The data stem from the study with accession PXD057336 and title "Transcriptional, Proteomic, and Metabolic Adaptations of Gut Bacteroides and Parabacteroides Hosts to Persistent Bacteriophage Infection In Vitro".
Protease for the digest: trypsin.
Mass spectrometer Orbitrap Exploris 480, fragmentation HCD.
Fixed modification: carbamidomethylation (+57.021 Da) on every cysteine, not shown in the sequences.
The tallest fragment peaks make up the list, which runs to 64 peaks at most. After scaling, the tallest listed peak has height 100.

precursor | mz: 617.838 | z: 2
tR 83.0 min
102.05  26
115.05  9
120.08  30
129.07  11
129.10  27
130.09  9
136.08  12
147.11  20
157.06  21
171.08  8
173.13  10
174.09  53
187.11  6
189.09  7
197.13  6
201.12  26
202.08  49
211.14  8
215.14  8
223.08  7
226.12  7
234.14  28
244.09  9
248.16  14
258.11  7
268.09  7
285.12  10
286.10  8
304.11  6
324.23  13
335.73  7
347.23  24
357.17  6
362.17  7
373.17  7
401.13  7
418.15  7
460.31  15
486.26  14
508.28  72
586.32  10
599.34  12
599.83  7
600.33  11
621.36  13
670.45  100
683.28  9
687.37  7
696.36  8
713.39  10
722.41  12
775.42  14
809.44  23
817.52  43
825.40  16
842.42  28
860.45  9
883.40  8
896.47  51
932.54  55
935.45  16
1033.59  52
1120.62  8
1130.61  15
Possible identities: {"NSTDFPLLLSK": 0.99}
Mods: none; Intensity explained: 54%; Bond coverage: 9 of 10; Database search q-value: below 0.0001; Precursor neutral mass: 1233.661 Da; Residues the ladder does not order: P6-L7
Assigned peaks: {"670.45": "y6", "932.54": "y8", "174.09": "a2", "1033.59": "y9", "202.08": "b2", "817.52": "y7", "120.08": "Imm-F", "234.14": "y2", "129.10": "y1-H2O", "201.12": "internal LS", "347.23": "y3", "147.11": "y1", "460.31": "y4", "324.23": "internal PLL", "173.13": "internal LS-CO", "285.12": "b3-H2O", "130.09": "y1-NH3", "171.08": "internal ST-H2O", "211.14": "internal PL", "1120.62": "y10", "286.10": "b3-NH3", "418.15": "b4", "189.09": "internal ST", "335.73": "y6++", "401.13": "b4-NH3", "304.11": "internal STD"}
Likely co-fragmented peptide: DKEILNELSSTLPYTK (3+, m/z 617.66): y2 248.16, b3 373.17, b4 486.26, y4 508.28, y5 621.36, b6 713.39, y6 722.41, y7 809.44, b7 842.42, y8 896.47